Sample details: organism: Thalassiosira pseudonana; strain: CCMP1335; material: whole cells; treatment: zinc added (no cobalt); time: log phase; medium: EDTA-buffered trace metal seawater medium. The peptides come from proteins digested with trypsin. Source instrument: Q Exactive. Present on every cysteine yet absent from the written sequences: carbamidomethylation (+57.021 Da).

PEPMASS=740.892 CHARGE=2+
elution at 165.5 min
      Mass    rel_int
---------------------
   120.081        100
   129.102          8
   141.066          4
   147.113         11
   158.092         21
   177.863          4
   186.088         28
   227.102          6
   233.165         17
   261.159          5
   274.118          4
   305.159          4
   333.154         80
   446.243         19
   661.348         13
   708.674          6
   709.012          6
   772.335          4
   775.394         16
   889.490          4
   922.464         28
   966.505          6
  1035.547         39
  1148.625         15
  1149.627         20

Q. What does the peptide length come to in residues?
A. Peptide length = 14 residues.

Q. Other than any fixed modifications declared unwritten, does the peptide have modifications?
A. Modifications to report: none.

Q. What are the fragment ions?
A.
  147.113 y1
  661.348 y7
  775.394 y8
  922.464 y9
  1035.547 y10
  186.088 b2
  333.154 b3
  446.243 b4
  1148.625 b11
  129.102 y1-H2O
  158.092 a2
  305.159 a3
  233.165 internal FI-CO
  261.159 internal FI
  120.081 F immonium
  1149.627 b11 M+1

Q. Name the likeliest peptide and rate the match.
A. NAFILFNSGAIADK [very strong, 99%]

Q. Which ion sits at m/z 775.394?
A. The peak at m/z 775.394 comes from y8, that is, the last 8 residues (NSGAIADK), charge 1+.

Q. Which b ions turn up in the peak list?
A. b2, b3, b4 and b11.

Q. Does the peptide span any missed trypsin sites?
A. Zero missed sites.